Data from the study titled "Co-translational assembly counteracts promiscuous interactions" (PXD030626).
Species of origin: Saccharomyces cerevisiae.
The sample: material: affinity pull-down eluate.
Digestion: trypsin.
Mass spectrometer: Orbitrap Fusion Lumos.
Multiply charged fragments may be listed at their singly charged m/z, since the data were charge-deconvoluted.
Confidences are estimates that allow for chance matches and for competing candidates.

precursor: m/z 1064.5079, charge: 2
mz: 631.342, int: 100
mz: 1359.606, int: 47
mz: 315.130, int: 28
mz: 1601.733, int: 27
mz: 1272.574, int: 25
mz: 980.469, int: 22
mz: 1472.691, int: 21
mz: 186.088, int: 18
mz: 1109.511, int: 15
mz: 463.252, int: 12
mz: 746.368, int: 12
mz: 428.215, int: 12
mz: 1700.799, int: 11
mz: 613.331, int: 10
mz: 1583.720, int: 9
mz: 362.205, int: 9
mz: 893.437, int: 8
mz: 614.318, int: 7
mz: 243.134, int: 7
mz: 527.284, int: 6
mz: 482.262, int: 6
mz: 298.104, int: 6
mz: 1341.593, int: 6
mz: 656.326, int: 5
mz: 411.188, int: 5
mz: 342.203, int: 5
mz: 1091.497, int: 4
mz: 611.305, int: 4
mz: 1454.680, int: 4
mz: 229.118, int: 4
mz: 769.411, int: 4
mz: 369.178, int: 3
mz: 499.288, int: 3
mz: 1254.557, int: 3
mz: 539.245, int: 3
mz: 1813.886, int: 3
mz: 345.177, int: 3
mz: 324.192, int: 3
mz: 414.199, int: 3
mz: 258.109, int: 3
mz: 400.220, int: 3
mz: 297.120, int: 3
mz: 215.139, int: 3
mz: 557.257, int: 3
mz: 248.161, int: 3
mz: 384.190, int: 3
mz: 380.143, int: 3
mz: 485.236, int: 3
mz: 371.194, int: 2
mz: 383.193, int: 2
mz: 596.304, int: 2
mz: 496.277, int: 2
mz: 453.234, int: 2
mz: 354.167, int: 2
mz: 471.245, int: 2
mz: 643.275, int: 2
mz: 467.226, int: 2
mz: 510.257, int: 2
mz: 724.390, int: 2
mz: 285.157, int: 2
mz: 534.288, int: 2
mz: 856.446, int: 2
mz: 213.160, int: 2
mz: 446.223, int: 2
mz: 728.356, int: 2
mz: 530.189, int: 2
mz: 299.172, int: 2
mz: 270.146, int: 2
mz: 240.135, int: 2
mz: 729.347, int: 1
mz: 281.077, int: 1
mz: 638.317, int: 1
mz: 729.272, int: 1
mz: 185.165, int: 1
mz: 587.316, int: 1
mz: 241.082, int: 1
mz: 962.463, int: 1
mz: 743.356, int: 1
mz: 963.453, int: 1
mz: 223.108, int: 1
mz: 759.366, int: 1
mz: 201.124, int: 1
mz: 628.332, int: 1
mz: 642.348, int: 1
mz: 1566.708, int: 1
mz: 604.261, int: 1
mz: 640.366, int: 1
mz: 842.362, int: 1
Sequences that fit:
- GQELVELSYESFDPATNTK (confidence 99%)
Mods: none
Calculated mass: 2127.0008 Da
Precursor mass error: +0.2 ppm
Intensity explained: 89%
Cleavages seen: 16 of 18
Protein: Intermembrane lipid transfer protein VPS13 (VPS13, Q07878)
Position in protein: 1136-1154
Annotated peaks:
* 185.17 = LV-CO internal
* 186.09 = b2
* 201.12 = LS internal
* 213.16 = LV internal
* 215.14 = EL-CO internal
* 229.12 = VE internal
* 243.13 = EL internal
* 248.16 = y2
* 258.11 = QE internal
* 270.15 = PAT internal
* 297.12 = b3-H2O
* 298.10 = b3-NH3
* 315.13 = b3
* 324.19 = ELV-H2O internal
* 342.20 = ELV internal
* 345.18 = y3-NH3
* 362.21 = y3
* 371.19 = QEL internal
* 380.14 = SYE internal
* 384.19 = PATN internal
* 400.22 = a4
* 411.19 = b4-NH3
* 428.22 = b4
* 446.22 = y4-NH3
* 463.25 = y4
* 471.25 = ELVE internal
* 485.24 = PATNT internal
* 499.29 = a5
* 510.26 = b5-NH3
* 527.28 = b5
* 534.29 = y5
* 613.33 = y6-H2O
* 614.32 = y6-NH3
* 628.33 = a6
* 631.34 = y6
* 638.32 = b6-H2O
* 656.33 = b6
* 728.36 = y7-H2O
* 729.35 = y7-NH3
* 746.37 = y7
* 769.41 = b7
* 856.45 = b8
* 893.44 = y8
* 962.46 = y9-H2O
* 980.47 = y9
* 1091.50 = y10-H2O
* 1109.51 = y10
* 1254.56 = y11-H2O
* 1272.57 = y11
* 1341.59 = y12-H2O
* 1359.61 = y12
* 1454.68 = y13-H2O
* 1472.69 = y13
* 1583.72 = y14-H2O
* 1601.73 = y14
* 1700.80 = y15
* 1813.89 = y16